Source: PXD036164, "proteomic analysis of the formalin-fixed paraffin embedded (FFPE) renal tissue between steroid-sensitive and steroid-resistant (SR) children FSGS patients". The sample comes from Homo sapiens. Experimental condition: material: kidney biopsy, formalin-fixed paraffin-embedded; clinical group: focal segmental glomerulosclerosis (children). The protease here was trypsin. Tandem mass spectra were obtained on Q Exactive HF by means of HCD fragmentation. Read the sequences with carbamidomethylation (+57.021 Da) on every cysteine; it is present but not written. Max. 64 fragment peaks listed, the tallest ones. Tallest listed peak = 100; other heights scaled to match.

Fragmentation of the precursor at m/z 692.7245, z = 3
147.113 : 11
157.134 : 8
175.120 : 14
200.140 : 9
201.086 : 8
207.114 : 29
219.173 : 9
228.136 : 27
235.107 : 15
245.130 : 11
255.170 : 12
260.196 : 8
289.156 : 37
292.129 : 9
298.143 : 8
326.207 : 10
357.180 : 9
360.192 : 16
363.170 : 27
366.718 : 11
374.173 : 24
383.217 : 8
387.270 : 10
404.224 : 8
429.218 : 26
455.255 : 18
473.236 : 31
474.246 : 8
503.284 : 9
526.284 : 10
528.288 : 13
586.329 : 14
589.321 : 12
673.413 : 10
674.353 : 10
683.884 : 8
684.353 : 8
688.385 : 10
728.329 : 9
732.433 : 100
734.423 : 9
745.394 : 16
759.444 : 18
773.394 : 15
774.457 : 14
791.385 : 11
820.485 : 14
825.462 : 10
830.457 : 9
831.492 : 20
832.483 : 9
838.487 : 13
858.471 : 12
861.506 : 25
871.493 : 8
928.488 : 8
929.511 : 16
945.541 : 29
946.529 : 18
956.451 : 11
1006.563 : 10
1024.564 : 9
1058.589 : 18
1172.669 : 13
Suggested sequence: AYQIDTVINLNVPFEVIK 99%
Bond coverage: 9 of 17 | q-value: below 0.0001 | Source protein: GTP:AMP phosphotransferase AK3, mitochondrial (AK3, Q9UIJ7)
Marked peaks: 147.11 = y1, 207.11 = a2, 235.11 = b2, 260.20 = y2, 357.18 = int QID, 363.17 = b3, 366.72 = y6^2+, 374.17 = int PFE, 473.24 = int VPFE, 732.43 = y6, 734.42 = y13-H2O^2+, 773.39 = b7-H2O, 791.39 = b7, 831.49 = y7, 945.54 = y8, 1172.67 = y10